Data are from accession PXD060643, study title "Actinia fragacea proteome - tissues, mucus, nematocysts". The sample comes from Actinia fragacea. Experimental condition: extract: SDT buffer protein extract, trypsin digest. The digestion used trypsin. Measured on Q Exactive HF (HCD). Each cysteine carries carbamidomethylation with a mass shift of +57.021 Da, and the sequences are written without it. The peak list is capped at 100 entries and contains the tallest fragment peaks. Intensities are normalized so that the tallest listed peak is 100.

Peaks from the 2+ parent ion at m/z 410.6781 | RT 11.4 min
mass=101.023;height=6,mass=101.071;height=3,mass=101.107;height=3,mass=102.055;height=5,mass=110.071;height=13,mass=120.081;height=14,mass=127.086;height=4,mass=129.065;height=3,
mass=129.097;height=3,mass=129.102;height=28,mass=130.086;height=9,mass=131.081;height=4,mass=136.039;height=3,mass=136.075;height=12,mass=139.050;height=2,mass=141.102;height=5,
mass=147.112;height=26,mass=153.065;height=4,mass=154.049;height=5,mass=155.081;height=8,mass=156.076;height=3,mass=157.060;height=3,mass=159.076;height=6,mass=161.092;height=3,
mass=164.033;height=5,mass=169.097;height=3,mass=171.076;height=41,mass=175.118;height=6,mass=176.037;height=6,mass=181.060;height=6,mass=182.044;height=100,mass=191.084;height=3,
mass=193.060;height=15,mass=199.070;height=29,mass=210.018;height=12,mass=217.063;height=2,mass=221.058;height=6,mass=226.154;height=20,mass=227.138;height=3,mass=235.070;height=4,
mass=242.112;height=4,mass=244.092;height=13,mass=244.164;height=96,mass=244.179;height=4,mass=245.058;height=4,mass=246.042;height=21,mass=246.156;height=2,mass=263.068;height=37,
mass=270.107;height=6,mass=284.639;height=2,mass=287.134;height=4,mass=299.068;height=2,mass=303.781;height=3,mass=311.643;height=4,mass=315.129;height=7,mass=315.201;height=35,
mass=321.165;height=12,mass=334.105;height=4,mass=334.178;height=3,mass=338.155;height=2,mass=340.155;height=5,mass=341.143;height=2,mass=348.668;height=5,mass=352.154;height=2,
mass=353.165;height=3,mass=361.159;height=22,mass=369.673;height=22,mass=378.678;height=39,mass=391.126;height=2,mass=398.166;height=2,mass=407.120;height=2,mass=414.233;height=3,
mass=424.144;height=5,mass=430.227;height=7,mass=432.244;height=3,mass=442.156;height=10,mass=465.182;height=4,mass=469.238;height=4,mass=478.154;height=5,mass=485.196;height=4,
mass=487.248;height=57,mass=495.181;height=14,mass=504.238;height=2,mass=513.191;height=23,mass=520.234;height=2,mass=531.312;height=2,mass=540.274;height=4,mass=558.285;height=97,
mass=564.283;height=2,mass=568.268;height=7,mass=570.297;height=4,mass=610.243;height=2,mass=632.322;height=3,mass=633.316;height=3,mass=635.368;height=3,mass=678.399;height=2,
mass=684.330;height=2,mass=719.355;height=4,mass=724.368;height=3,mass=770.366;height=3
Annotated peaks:
y1 +K: 147.112
y2 +P: 244.164
y3 +A: 315.201
y4 +D: 430.227
y5 +G: 487.248
y6 +A: 558.285
y7 2+ +M(ox): 353.165
b2 +DM(ox): 263.068
b3 +A: 334.105
b4 +G: 391.126
y1-H2O: 129.102
y1-NH3: 130.086
y2-H2O: 226.154
y2-NH3: 227.138
y5-H2O: 469.238
y6-H2O: 540.274
y7-CH4SO 2+: 321.165
b2-CH4SO: 199.070
b2-H2O: 245.058
b3-CH4SO: 270.107
b5-CH4SO: 442.156
b6-CH4SO: 513.191
b7-CH4SO: 610.243
a2: 235.070
parent-CH4SO 2+: 378.678
int(AGD): 244.092
int(AGDA): 315.129
int(GDAP): 341.143
imm(K): 101.107
Proposed peptide: DM(ox)AGDAPK [near certain]
Formula: C32H53N9O14S
Explained intensity: 54%
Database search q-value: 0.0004
Neutral mass: 819.342 Da
Order taken from the database: none